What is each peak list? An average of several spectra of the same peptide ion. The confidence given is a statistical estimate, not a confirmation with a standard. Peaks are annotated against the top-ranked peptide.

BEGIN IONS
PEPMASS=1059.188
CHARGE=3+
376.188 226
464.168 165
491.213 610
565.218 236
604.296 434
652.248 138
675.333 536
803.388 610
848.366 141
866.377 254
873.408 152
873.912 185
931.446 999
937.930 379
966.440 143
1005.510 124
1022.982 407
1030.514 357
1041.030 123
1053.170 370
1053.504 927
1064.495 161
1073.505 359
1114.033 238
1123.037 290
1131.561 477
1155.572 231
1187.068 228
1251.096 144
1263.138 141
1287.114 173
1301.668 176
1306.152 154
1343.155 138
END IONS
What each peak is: 376.188: y3 +SNR; 491.213: y4 +D; 604.296: y5 +L; 675.333: y6 +A; 803.388: y7 +Q; 931.446: y8 +Q; 1030.514: y9 +V; 1131.561: y10 +T; 1301.668: y12 +GL; 1155.572: y22++; 1306.152: y25++ +STI; 464.168: b4; 565.218: b5 +T; 652.248: b6 +S; 866.377: b8 +TI; 873.408: b17++; 937.930: b18++ +E; 966.440: b19++ +G; 1022.982: b20++ +L; 1073.505: b21++ +T; 1123.037: b22++ +V; 1187.068: b23++ +Q; 1251.096: b24++ +Q; 1343.155: b26++ +AL; 848.366: b8-H2O; 1064.495: b21-H2O++; 1114.033: b22-H2O++; 1053.170: precursor-H2O+++; 1053.504: precursor-NH3+++; 873.912: b17++ isotope
Match: YGDQTSTITEAHIAGSLEGLTVQQALDSNR
Chance of being right: 0.99
PTMs: none | Formula: C133H215N39O51 | Calculated mass: 3174.5429 Da | Explained intensity: 95% | Bonds covered: 15 of 29 | Order not shown by the fragments: Y1-Q4, T7-I8, T9-L17, S28-R30

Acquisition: Sample: Zea mays. Precursor fragmentation: CID.